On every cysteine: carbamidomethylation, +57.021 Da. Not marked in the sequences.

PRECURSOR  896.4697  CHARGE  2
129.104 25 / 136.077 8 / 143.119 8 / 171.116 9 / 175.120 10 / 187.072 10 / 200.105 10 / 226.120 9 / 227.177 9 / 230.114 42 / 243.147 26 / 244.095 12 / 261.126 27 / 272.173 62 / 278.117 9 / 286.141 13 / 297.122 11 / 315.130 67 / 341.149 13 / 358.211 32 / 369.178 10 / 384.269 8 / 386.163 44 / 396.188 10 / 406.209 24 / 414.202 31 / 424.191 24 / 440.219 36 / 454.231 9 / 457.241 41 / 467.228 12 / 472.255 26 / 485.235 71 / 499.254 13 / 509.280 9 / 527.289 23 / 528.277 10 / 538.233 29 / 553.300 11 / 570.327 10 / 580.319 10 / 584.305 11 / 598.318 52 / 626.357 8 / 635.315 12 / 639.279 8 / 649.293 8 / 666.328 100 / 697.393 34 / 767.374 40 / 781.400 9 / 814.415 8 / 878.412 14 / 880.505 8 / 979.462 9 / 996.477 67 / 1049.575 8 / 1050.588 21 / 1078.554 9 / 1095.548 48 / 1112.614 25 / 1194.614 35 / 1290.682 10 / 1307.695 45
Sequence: AGADAVLVVTPYYNKPN
P(correct): 99%
Molecular formula: C82H126N20O25; Precursor mass error: +2.5 ppm; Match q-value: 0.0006; Species: Brucella abortus; Precursor neutral mass: 1790.925 Da
Peak identities: y2 = 230.11, y3 = 358.21, y4 = 472.26, y5 = 635.32, y8 = 996.48, y9 = 1095.55, y10 = 1194.61, y11 = 1307.70, b3 = 200.11, b4 = 315.13, b5 = 386.16, b6 = 485.24, b7 = 598.32, b8 = 697.39, y7-NH3 = 878.41, y8-NH3 = 979.46, y11-NH3 = 1290.68, b4-H2O = 297.12, b6-H2O = 467.23, a6 = 457.24, a7 = 570.33, int(AD) = 187.07, int(NK) = 243.15, int(GAD) = 244.10, int(DAV) = 286.14, int(YNK) = 406.21, int(PYYN) = 538.23, int(PYYNK) = 666.33, Imm-Y = 136.08

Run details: Organism of origin: Brucella abortus. Sample details: strain: 104-M; material: cells. Protein digestion was performed with trypsin. Data were collected on Q Exactive.